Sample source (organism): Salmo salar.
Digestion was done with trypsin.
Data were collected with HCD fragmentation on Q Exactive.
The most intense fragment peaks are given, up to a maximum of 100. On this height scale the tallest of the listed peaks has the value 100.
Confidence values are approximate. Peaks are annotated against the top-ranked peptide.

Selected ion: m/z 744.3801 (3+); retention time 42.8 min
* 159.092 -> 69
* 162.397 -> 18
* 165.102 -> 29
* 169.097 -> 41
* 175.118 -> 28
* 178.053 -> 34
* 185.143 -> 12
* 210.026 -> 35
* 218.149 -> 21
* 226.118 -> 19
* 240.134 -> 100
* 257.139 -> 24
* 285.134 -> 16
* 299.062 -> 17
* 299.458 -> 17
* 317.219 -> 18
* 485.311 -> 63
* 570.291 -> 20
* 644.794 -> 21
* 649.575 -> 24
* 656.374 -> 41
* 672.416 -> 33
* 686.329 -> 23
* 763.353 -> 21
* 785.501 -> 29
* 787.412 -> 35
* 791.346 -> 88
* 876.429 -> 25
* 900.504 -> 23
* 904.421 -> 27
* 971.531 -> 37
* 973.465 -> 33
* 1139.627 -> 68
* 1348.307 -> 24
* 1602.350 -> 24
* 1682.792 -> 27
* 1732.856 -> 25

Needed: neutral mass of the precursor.
From (m/z − 1.00728) × 3 we get 2230.118 Da.

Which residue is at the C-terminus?
Lysine (K).

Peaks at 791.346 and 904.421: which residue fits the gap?
A gap of 113.075 fits leucine or isoleucine (L/I), residue mass 113.084.

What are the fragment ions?
218.149 y2, 317.219 y3, 485.311 y5, 656.374 y7, 787.412 y8, 900.504 y9, 971.531 y10, 1139.627 y12, 285.134 b2, 791.346 b7, 904.421 b8, 973.465 b9-H2O, 257.139 a2, 763.353 a7, 169.097 PA internal, 240.134 PAA internal

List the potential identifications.
- HFSTFGNLSTPAAIMGNPAVAK | secure, 99%